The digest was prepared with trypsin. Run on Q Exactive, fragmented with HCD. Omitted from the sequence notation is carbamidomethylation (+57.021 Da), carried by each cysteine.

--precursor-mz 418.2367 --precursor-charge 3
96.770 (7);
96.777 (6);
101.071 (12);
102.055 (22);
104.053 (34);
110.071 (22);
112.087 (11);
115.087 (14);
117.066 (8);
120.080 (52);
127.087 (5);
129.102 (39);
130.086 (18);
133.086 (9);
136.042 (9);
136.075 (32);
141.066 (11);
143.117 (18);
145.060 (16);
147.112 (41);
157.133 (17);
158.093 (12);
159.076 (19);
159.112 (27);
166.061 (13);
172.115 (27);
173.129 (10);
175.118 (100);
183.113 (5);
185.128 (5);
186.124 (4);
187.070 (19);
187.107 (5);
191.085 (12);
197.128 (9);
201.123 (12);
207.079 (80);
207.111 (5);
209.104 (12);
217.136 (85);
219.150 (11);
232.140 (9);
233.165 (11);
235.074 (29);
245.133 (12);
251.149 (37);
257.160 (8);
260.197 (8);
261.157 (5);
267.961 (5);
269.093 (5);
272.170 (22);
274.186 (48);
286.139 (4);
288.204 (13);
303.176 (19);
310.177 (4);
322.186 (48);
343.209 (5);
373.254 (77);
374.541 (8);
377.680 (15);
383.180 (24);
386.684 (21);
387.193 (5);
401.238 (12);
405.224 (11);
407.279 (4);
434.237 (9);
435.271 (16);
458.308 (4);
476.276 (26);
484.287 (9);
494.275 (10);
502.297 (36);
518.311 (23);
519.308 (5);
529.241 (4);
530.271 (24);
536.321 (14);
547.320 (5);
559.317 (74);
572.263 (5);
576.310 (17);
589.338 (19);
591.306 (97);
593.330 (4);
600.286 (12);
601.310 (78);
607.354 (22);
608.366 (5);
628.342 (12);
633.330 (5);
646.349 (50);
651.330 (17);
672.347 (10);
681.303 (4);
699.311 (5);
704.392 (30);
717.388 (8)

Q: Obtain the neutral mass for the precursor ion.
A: Applying (m/z − 1.00728) × 3 yields 1251.688 Da.

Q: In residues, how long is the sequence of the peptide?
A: Peptide length = 12 residues.

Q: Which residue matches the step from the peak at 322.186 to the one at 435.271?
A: It works out to 113.085, which fits leucine or isoleucine (L/I) (residue mass 113.084).

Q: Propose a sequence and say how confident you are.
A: IHAITASGEVVR, confident

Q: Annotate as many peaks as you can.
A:
- 102.06: E immonium
- 110.07: H immonium
- 112.09: R-NH3 immonium
- 158.09: y1-NH3
- 175.12: y1
- 251.15: b2
- 257.16: y2-NH3
- 274.19: y2
- 286.14: int(GEV)
- 322.19: b3
- 373.25: y3
- 435.27: b4
- 484.29: y4-H2O
- 502.30: y4
- 518.31: b5-H2O
- 536.32: b5
- 559.32: y5
- 589.34: b6-H2O
- 607.35: b6
- 628.34: y6-H2O
- 646.35: y6
- 717.39: y7

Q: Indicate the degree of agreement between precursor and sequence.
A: The error is -4.2 ppm, given a calculated m/z of 418.2385.

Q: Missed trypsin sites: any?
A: None.

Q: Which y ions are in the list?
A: y1, y2, y3, y4, y5, y6 and y7.